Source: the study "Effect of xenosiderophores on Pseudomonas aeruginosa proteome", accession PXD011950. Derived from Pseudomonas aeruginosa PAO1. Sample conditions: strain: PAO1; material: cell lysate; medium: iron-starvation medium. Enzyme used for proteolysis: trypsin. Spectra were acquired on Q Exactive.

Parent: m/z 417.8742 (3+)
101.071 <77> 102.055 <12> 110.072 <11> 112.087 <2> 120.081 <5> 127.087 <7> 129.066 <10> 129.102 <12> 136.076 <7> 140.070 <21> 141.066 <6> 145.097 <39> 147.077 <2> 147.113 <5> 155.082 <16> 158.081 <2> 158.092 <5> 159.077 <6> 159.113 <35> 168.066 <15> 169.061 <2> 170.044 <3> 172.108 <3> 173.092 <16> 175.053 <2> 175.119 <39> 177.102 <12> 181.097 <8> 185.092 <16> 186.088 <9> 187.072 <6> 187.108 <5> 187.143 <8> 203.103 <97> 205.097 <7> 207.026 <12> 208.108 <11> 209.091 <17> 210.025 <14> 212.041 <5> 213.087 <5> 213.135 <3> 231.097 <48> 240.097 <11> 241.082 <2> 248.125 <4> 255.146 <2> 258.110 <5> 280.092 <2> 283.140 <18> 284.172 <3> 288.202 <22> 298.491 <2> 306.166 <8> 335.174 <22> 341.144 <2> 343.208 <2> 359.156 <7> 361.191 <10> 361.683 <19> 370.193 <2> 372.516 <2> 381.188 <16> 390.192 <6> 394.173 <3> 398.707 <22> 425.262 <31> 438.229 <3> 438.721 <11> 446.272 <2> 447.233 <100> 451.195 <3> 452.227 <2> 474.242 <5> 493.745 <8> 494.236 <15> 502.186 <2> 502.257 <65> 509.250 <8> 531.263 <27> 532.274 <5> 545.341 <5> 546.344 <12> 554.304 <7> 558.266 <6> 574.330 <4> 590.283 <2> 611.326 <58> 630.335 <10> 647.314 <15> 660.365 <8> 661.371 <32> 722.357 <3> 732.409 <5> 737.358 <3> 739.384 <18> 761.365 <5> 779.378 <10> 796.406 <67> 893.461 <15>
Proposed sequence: TEQPGQGEHLR
Confidence: 99%
Modifications: none
Formula: C51H82N18O19
Precursor error: +0.3 ppm
Share of listed intensity explained: 62%
Residues the ladder does not order: T1-E2
Matched peaks: 101.07 [Imm-Q]; 102.06 [Imm-E]; 110.07 [Imm-H]; 112.09 [Imm-R-NH3]; 127.09 [int(PG-CO)]; 155.08 [int(PG)]; 158.09 [y(1)-NH3]; 159.08 [int(GE-CO)]; 169.06 [int(GE-H2O)]; 175.12 [y(1)]; 186.09 [int(GQ)]; 187.07 [int(GE)]; 203.10 [a(2)]; 213.09 [b(2)-H2O]; 213.14 [y(3)++]; 231.10 [b(2)]; 240.10 [int(EQ-H2O)]; 258.11 [int(EQ)]; 283.14 [int(QPG)]; 288.20 [y(2)]; 298.49 [y(8)+++]; 306.17 [y(5)++]; 341.14 [b(3)-H2O]; 359.16 [b(3)]; 361.19 [y(6)-H2O++]; 361.68 [y(6)-NH3++]; 370.19 [y(6)++]; 390.19 [y(7)-NH3++]; 398.71 [y(7)++]; 425.26 [y(3)]; 438.23 [y(8)-H2O++]; 438.72 [y(8)-NH3++]; 447.23 [y(8)++]; 502.26 [y(9)-H2O++]; 554.30 [y(4)]; 611.33 [y(5)]; 722.36 [y(6)-NH3]; 739.38 [y(6)]; 779.38 [y(7)-NH3]; 796.41 [y(7)]; 893.46 [y(8)]